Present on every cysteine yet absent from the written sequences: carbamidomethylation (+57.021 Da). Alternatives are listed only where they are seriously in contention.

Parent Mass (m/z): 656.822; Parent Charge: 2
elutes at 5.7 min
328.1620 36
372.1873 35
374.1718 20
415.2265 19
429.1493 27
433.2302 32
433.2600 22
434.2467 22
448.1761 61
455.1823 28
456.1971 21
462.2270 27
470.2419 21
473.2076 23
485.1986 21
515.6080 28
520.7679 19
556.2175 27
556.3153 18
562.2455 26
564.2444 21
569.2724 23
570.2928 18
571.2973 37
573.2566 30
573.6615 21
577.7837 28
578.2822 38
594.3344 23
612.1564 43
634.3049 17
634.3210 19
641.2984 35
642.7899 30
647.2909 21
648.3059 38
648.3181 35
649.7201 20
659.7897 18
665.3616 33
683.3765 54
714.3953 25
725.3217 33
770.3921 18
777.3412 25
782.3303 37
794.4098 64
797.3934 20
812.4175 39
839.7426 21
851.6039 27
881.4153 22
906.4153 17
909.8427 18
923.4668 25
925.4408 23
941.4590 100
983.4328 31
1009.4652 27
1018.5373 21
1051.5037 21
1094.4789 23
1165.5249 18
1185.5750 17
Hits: {"GTNVEELHQSAK": "99%"}
Elemental formula: C54H89N17O21
Calculated mass: 1311.6419 Da
Intensity explained: 30%
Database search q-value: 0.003
Neutral mass: 1311.629 Da
Residues whose order the peaks leave open: G1-T2, H8-K12
Matched peaks:
ion	m/z
y8	941.4590
y7-H2O	794.4098
y6	683.3765
y7	812.4175
y10 2+ isotope	578.2822
parent-NH3 2+	648.3059
b4	372.1873
y6-H2O	665.3616
y10 2+	577.7837
y8-H2O 2+	462.2270
y10-NH3 2+	569.2724
y4-H2O	415.2265
y9 2+	520.7679
y5	570.2928

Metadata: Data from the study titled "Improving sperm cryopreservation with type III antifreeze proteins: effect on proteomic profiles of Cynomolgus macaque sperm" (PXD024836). Experimental condition: organism: Macaca fascicularis; material: sperm. The digestion used trypsin. Source instrument: timsTOF Pro.